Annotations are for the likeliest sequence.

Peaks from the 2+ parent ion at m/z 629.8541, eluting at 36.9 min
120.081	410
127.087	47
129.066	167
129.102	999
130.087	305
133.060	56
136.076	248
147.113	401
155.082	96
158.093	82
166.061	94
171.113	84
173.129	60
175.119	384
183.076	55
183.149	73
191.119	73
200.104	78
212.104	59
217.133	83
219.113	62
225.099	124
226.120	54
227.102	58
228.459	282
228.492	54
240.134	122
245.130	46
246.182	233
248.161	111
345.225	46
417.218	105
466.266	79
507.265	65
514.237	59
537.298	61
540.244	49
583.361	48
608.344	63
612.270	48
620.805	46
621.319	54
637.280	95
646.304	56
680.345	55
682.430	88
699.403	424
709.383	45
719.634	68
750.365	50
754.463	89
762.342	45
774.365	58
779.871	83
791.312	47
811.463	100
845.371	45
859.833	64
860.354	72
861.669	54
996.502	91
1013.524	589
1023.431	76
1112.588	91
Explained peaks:
129.102,y1-H2O
130.087,y1-NH3
147.113,y1
246.182,y2
507.265,b9 2+
583.361,b5
682.430,b6
811.463,b7
996.502,b9-NH3
1013.524,b9
1112.588,b10
Top hit: RAIEIVESDVK - 99%
Mass error: +0.6 ppm; Cleavages seen: 5 of 10; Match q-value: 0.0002; Protein match: Cell division control protein 6 homolog (CDC6, Q99741); Residues: 396-406; Species: Homo sapiens; Observed mass: 1257.694 Da

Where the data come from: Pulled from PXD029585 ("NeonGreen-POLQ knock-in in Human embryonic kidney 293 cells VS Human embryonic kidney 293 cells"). The sample derives from Homo sapiens. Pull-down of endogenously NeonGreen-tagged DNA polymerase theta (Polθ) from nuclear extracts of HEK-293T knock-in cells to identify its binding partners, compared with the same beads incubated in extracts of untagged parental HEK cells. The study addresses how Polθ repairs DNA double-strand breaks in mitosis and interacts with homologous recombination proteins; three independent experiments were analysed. Sample details: strain: HEK-293T; material: nuclear extract; extract: mNeonGreen-Trap immunoprecipitation. Digestion protease: trypsin. Acquired on Orbitrap Exploris 480 with HCD.